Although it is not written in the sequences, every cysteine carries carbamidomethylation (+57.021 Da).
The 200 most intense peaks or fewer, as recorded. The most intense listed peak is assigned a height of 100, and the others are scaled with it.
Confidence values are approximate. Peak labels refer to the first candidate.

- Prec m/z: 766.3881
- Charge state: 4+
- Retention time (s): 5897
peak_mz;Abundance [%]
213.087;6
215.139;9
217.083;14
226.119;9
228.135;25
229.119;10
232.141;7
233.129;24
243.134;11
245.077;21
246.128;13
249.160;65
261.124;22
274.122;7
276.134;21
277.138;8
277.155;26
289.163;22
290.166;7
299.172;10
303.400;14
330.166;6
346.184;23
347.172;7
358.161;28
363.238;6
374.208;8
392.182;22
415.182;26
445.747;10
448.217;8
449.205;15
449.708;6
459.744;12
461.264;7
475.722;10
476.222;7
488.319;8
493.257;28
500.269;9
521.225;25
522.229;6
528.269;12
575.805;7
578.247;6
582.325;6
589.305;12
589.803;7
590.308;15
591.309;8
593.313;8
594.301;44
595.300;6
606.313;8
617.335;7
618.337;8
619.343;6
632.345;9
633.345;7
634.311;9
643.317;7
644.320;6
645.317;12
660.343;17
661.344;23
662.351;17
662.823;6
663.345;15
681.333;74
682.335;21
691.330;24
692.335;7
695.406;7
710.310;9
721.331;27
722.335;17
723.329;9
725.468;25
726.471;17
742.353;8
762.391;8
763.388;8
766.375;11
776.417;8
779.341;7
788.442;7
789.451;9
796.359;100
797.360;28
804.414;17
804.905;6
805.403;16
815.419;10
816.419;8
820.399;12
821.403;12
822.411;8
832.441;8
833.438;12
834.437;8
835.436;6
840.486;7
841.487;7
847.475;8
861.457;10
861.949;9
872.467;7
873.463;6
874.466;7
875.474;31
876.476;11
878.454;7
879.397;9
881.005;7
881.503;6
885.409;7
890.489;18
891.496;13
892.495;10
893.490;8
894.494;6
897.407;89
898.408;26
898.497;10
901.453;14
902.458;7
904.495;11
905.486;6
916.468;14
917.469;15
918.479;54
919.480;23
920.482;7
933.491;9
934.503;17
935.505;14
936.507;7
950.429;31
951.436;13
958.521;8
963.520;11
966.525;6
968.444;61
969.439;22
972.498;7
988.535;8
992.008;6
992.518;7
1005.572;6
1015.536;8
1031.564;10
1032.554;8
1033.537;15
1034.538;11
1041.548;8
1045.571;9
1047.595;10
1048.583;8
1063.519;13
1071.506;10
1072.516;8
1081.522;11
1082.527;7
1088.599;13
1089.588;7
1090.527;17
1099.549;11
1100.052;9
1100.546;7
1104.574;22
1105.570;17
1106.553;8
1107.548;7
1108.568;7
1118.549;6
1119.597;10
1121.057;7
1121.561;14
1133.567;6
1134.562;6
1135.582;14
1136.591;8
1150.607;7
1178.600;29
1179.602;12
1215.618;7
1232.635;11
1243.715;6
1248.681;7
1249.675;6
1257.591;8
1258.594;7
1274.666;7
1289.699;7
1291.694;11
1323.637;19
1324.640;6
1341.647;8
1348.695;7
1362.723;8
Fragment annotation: 289.163 (y2), 346.184 (y3), 493.257 (y4), 594.301 (y5), 681.333 (y6), 796.359 (y7), 897.407 (y8), 449.205 (y8^2+), 968.444 (y9), 1081.522 (y10), 1341.647 (y12), 645.317 (y17^3+), 277.155 (b2), 392.182 (b3), 521.225 (b4), 634.311 (b5), 691.330 (b6), 804.414 (b7), 804.905 (b14^2+), 861.457 (b15^2+), 661.344 (b17^3+), 779.341 (y7-NH3), 879.397 (y8-H2O), 950.429 (y9-H2O), 475.722 (y9-H2O^2+), 1063.519 (y10-H2O), 1323.637 (y12-H2O), 1121.057 (y20-H2O^2+), 1121.561 (y20-NH3^2+), 249.160 (a2), 606.313 (a5), 776.417 (a7), 213.087 (internal PD), 215.139 (internal EI-CO), 217.083 (internal TD), 228.135 (internal NL), 229.119 (internal LD), 233.129 (internal PY-CO), 243.134 (internal EI), 245.077 (internal DE), 261.124 (internal PY), 358.161 (internal LDE), 374.208 (internal LPY), 415.182 (internal DEIG), 290.166 (y2 13C), 449.708 (y8^2+ 13C), 476.222 (y9-H2O^2+ 13C), 522.229 (b4 13C), 595.300 (y5 13C), 682.335 (y6 13C), 692.335 (b6 13C), 797.360 (y7 13C), 898.408 (y8 13C), 951.436 (y9-H2O 13C), 969.439 (y9 13C), 1082.527 (y10 13C), 1324.640 (y12-H2O 13C)
Top hit: YLDEIGIPDLGK[+43.0058]HNLPYIATDSTFGNR - moderate

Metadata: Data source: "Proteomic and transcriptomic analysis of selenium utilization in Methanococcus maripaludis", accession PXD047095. Taxon: Methanococcus maripaludis. Experimental condition: strain: JJ (DSM 2067); genome: CP026606; material: cells; medium: McSe medium. The digesting enzyme was trypsin. Recorded with HCD fragmentation (instrument: Q Exactive).